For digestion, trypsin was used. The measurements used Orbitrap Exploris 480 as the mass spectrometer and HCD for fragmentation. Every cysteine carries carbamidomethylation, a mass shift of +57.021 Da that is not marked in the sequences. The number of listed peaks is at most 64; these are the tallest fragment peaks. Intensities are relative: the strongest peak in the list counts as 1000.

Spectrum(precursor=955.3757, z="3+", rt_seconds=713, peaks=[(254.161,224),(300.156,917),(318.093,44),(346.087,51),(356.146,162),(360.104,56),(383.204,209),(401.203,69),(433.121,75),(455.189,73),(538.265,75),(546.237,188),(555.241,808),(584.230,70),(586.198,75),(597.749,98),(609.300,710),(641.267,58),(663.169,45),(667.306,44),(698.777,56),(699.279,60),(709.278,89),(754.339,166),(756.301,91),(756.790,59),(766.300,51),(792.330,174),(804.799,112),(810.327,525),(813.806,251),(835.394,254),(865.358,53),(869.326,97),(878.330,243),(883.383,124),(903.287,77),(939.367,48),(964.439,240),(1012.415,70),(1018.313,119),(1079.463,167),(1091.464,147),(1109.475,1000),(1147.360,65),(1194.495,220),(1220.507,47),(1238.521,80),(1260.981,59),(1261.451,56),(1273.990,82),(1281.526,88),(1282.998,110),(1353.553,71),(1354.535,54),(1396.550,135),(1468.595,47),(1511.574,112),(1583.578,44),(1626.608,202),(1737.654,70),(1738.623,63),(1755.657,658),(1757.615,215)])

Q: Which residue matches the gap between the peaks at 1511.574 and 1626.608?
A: Taking the difference yields 115.034, in agreement with aspartate (D), residue mass 115.027.

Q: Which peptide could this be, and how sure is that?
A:
- RPEPEPEEDDSDDDEPEESEHTPPS, 0.99

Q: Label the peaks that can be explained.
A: 300.156: y3, 401.203: y4, 538.265: y5, 667.306: y6, 754.339: y7, 883.383: y8, 1012.415: y9, 1109.475: y10, 555.241: y10++, 1238.521: y11, 1353.553: y12, 254.161: b2, 383.204: b3, 609.300: b5, 835.394: b7, 964.439: b8, 1079.463: b9, 1194.495: b10, 597.749: b10++, 1281.526: b11, 641.267: b11++, 1396.550: b12, 698.777: b12++, 1511.574: b13, 756.301: b13++, 1626.608: b14, 813.806: b14++, 1755.657: b15, 878.330: b15++, 1282.998: b22++, 1091.464: y10-H2O, 546.237: y10-H2O++, 1220.507: y11-H2O, 804.799: b14-H2O++, 1737.654: b15-H2O, 1738.623: b15-NH3, 869.326: b15-H2O++, 1273.990: b22-H2O++, 318.093: DDS internal, 346.087: DDD internal, 356.146: EPE internal, 360.104: EDD internal, 433.121: DDSD internal, 455.189: SEHT internal, 586.198: PEEDD internal, 709.278: PEESEH internal, 699.279: b12++ M+1

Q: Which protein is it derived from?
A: FHA domain-containing protein (mxan5591, Q1A7N6), residues 135 to 159.